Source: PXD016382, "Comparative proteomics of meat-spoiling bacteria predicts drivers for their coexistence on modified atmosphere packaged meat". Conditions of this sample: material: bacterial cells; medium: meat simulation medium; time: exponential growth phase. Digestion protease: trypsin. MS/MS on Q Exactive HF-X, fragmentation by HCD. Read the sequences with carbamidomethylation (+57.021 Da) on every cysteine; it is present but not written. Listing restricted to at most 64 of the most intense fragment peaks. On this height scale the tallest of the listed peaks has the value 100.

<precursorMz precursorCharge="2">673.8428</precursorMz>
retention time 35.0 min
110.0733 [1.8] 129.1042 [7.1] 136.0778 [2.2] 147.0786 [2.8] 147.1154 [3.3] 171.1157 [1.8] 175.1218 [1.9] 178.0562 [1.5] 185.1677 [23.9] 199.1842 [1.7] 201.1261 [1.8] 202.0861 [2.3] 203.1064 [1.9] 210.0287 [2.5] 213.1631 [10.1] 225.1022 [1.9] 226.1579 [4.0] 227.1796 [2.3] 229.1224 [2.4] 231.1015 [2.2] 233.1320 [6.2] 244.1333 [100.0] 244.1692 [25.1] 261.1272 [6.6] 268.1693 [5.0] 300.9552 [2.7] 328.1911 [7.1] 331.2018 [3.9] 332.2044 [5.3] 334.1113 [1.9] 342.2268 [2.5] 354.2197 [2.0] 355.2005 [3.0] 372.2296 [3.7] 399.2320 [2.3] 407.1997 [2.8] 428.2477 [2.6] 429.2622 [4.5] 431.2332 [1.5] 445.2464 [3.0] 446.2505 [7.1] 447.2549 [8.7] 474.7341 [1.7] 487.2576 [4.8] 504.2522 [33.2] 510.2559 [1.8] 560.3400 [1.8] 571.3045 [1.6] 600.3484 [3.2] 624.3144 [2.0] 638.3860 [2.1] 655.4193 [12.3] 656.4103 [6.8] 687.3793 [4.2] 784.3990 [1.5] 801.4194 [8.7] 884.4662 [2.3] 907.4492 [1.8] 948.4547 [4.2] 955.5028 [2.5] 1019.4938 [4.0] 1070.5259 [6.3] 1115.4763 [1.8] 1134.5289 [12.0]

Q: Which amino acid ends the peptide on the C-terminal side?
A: Lysine, i.e. K.

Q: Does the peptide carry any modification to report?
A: Yes. To report: oxidation on M5.

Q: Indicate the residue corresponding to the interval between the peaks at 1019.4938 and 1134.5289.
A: Taking the difference yields 115.0351, in agreement with aspartate (D), residue mass 115.0269.

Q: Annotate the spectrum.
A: 147.1154 = y1 +K; 244.1692 = y2 +P; 372.2296 = y3 +Q; 487.2576 = y4 +D; 600.3484 = y5 +L; 687.3793 = y6 +S; 801.4194 = y7 +N; 948.4547 = y8 +M(ox); 474.7341 = y8++; 1019.4938 = y9 +A; 510.2559 = y9++; 1134.5289 = y10 +D; 624.3144 = y11++ +L; 213.1631 = b2 +VL; 328.1911 = b3 +D; 399.2320 = b4 +A; 129.1042 = y1-H2O; 226.1579 = y2-H2O; 354.2197 = y3-H2O; 355.2005 = y3-NH3; 784.3990 = y7-NH3; 884.4662 = y8-CH4SO; 955.5028 = y9-CH4SO; 1070.5259 = y10-CH4SO; 185.1677 = a2; 334.1113 = internal DAM(ox)

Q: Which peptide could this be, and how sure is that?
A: VLDAM(ox)NSLDQPK - 99%

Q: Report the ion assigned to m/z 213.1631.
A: At m/z 213.1631: b2, corresponding to the first 2 residues (VL), charge 1+.

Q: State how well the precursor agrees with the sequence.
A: Since the calculated m/z is 673.8347, the error works out to +12.1 ppm.

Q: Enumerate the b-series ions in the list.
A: b2, b3 and b4.

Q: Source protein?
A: Teichoic acid ABC transporter ATP-binding protein (CNY62_01045, A0A1D2LZJ6, Brochothrix thermosphacta), residues 449 to 460; the same sequence is also encoded elsewhere (other genes: 1).